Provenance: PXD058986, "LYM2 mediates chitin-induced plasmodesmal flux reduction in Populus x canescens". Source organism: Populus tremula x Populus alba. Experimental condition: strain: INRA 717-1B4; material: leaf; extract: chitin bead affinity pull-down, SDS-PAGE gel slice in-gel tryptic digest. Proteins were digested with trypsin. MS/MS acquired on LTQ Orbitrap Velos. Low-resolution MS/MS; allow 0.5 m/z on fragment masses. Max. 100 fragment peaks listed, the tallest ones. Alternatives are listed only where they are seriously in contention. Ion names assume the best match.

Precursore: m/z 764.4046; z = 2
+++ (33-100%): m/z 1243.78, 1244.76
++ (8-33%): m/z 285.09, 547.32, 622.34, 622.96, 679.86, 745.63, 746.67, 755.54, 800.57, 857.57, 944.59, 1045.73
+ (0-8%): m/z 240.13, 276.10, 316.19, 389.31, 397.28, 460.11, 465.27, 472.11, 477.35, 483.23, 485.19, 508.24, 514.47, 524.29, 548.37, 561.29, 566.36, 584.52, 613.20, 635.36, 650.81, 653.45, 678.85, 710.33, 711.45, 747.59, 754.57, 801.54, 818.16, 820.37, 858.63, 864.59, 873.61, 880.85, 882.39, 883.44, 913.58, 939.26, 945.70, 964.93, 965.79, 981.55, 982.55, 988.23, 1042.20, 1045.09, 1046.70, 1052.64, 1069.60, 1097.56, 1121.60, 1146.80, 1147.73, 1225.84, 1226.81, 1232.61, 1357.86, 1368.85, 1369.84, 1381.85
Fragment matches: 389.31 -> y3 +LEK; 547.32 -> y5 +SA; 800.57 -> y8 +PGV; 857.57 -> y9 +G; 944.59 -> y10 +S; 1045.73 -> y11 +T; 1146.80 -> y12 +T; 1243.78 -> y13 +P; 622.34 -> y13(2+); 285.09 -> b2 +[+57.0215]-IN; 483.23 -> b4 +PT; 981.55 -> b10; 1225.84 -> y13-H2O; 566.36 -> b5-H2O; 653.45 -> b6-H2O; 710.33 -> b7-H2O; 864.59 -> b9-H2O; 755.54 -> parent-H2O(2+); 548.37 -> y5 iso1; 801.54 -> y8 iso1; 858.63 -> y9 iso1; 945.70 -> y10 iso1; 982.55 -> b10 iso1; 1046.70 -> y11 iso1; 1147.73 -> y12 iso1; 1226.81 -> y13-H2O iso1; 1244.76 -> y13 iso1
Peptide candidates:
  [+57.0215]-INPTTSGPGVSALEK 75%